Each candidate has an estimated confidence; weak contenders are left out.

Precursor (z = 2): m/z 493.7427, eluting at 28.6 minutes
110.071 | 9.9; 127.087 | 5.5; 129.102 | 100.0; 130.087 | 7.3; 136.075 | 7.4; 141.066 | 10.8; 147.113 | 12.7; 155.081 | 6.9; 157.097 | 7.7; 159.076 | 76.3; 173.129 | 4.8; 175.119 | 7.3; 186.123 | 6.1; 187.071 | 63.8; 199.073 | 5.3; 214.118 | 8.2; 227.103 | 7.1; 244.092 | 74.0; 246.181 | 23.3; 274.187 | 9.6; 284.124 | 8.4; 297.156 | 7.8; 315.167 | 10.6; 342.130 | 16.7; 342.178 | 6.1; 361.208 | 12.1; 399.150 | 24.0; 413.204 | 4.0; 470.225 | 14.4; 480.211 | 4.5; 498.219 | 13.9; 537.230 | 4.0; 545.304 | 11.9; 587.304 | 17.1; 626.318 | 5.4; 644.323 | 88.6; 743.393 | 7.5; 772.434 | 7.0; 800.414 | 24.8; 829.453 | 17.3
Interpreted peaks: {"127.087": "int(GP-CO)", "129.102": "y(1)-H2O", "130.087": "y(1)-NH3", "147.113": "y(1)", "155.081": "int(GP)", "157.097": "int(GV)", "159.076": "a(2)", "187.071": "b(2)", "214.118": "int(GVG)", "227.103": "int(PE)", "244.092": "b(3)", "246.181": "y(2)", "284.124": "int(GPE)", "342.130": "int(PED)", "361.208": "y(3)", "399.150": "int(GPED)", "587.304": "y(5)", "626.318": "y(6)-H2O", "644.323": "y(6)", "743.393": "y(7)", "800.414": "y(8)"}
Sequences that fit:
1. DAGVGPEDVK, 0.99
Modifications: none | Elemental formula: C41H67N11O17 | Share of listed intensity explained: 79% | Backbone bonds with an ion: 7 of 9 | Source protein: Chaperone protein HscA homolog (hscA, Q1LPL1) | Residues: 324-333 | Species: Cupriavidus metallidurans | Observed mass: 985.471 Da

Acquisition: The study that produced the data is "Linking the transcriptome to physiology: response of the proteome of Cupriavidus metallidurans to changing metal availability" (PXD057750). The sample was obtained from Cupriavidus metallidurans CH34. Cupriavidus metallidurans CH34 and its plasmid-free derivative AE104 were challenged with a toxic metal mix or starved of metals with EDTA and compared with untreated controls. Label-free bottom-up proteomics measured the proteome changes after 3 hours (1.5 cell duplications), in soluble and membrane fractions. Recorded for this sample: medium: Tris-buffered mineral salt medium with sodium gluconate. Digest: trypsin. The fragmentation method was HCD, and the measurements were made on Orbitrap Exploris 480.